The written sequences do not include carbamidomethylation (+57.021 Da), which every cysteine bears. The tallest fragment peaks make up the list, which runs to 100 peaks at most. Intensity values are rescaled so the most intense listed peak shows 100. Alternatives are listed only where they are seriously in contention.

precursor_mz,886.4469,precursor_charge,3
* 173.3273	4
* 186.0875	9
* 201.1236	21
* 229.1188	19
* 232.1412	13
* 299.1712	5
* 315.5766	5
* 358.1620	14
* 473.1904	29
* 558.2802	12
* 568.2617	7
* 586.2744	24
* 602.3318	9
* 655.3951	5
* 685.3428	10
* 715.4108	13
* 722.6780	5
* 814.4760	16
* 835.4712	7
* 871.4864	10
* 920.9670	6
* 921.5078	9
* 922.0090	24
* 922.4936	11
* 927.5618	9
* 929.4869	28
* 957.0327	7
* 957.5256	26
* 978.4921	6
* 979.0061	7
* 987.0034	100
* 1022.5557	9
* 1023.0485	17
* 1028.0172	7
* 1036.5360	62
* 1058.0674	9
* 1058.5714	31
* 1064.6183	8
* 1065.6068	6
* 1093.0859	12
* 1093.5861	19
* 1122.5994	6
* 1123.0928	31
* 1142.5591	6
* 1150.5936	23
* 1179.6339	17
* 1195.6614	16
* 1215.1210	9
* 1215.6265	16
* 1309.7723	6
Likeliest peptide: DLEDLVDSSNNFIMHIVILAADGR
Certainty: firm, 99%
Mods: none
Chemical formula: C115H185N31O39S
Share of listed intensity explained: 65%
Species: Ferrimicrobium acidiphilum
Measured neutral mass: 2656.319 Da
What each peak is:
- 201.1236: a2
- 229.1188: b2
- 232.1412: y2
- 358.1620: b3
- 473.1904: b4
- 558.2802: a5
- 568.2617: b5-H2O
- 586.2744: b5
- 602.3318: y6
- 685.3428: b6
- 715.4108: y7
- 814.4760: y8
- 920.9670: y17-NH3^2
- 927.5618: y9
- 929.4869: y17^2
- 978.4921: y18-NH3^2
- 987.0034: y18^2
- 1028.0172: y19-NH3^2
- 1036.5360: y19^2
- 1064.6183: y10
- 1093.0859: y20^2
- 1093.5861: y20^2 iso1
- 1150.5936: y21^2
- 1195.6614: y11
- 1215.1210: y22^2
- 1215.6265: y22^2 iso1

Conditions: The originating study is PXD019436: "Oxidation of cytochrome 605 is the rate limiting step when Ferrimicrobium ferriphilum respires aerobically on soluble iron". The sample was taken from Ferrimicrobium acidiphilum DSM 19497. Recorded for this sample: strain: DSM 19497; material: cells. Cleavage enzyme: trypsin. The instrument was Orbitrap Fusion, and the fragmentation method was HCD.